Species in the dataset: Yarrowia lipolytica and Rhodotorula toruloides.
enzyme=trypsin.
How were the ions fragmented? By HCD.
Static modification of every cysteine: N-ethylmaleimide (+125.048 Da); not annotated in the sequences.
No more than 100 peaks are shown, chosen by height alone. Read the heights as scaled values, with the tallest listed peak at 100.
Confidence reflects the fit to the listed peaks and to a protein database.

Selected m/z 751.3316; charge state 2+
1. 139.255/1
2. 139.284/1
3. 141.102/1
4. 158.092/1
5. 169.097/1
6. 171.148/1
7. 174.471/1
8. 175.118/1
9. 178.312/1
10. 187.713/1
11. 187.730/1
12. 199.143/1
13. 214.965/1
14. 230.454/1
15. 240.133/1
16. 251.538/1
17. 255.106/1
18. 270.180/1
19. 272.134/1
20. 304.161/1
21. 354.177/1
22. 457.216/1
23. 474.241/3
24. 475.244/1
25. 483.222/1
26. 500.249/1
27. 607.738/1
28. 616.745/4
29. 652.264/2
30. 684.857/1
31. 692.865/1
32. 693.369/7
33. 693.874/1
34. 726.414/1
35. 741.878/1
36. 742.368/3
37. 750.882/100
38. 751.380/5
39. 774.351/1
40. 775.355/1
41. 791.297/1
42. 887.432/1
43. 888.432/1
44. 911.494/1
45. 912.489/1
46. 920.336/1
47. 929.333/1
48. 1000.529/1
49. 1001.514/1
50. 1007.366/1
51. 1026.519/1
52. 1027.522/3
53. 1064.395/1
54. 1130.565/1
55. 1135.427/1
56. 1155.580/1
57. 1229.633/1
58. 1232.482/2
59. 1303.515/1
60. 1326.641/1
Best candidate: VVAPAGSEGCSDER 99%
Modified residues: only the fixed ones | Monoisotopic mass: 1500.6515 Da | Precursor neutral mass: 1500.649 Da | Stretches of unproven order: G9-D12
Fragment matches:
141.102  internal AP-CO
158.092  y1-NH3
169.097  internal AP
171.148  a2
175.118  y1
199.143  b2
240.133  internal APA
270.180  b3
304.161  y2
607.738  y11-H2O 2+
616.745  y11 2+
652.264  y12 2+
791.297  y6
920.336  y7
1007.366  y8
1064.395  y9
1135.427  y10
1232.482  y11
1303.515  y12